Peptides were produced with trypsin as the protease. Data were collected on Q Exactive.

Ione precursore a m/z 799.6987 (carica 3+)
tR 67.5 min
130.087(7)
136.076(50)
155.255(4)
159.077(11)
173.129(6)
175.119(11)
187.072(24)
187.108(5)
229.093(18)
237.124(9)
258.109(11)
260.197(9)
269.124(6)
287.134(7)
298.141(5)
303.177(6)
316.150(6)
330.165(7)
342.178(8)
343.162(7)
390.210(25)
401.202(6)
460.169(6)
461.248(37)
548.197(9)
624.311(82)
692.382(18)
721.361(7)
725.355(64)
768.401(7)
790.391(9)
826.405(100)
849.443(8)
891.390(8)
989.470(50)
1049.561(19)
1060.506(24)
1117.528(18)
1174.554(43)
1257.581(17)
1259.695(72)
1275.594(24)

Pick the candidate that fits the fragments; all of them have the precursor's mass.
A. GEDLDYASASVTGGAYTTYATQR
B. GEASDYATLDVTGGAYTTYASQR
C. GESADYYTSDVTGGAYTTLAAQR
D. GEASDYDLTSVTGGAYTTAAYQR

Answer: B

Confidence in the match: firm, 99%
Peak labels:
  136.08 immonium Y
  159.08 a2+
  175.12 y1+
  187.07 b2+
  258.11 b3+
  269.12 ASQ-H2O internal
  287.13 ASQ internal
  298.14 DVT-H2O internal
  303.18 y2+
  316.15 DVT internal
  330.17 TLD internal
  390.21 y3+
  401.20 ATLD internal
  460.17 b5+
  461.25 y4+
  624.31 y5+
  725.36 y6+
  826.41 y7+
  989.47 y8+
  1060.51 y9+
  1117.53 y10+
  1174.55 y11+
  1257.58 y12-H2O+
  1275.59 y12+